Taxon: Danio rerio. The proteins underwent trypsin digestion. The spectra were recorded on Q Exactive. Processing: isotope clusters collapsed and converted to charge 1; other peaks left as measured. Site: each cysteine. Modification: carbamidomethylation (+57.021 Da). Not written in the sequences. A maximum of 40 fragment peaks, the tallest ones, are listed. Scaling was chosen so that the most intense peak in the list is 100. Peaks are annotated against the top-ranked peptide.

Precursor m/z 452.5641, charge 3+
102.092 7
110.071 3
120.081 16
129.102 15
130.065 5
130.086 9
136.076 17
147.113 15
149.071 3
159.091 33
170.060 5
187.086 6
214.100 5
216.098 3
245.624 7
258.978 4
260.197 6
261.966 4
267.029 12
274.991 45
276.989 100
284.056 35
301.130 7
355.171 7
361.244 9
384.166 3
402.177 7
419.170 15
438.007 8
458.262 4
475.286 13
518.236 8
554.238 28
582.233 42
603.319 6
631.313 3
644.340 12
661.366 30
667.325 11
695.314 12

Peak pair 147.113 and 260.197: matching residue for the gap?
The two peaks differ by 113.084; this matches leucine or isoleucine (L/I), residue mass 113.084.

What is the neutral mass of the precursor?
1354.670 Da, found by subtracting 1.00728 from the m/z and multiplying the difference by 3.

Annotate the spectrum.
y1 147.113 | y2 260.197 | y3 361.244 | y4 475.286 | y5 661.366 | b3 419.170 | b4 582.233 | b5 695.314 | y1-H2O 129.102 | y1-NH3 130.086 | y4-NH3 458.262 | y5-NH3 644.340 | b3-CH4SO 355.171 | b4-CH4SO 518.236 | a4 554.238 | a5 667.325 | int(WNT-H2O) 384.166 | int(WNT) 402.177 | imm(Y) 136.076 | imm(W) 159.091

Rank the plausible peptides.
M[Oxidation]RDYIWNTLK [99%]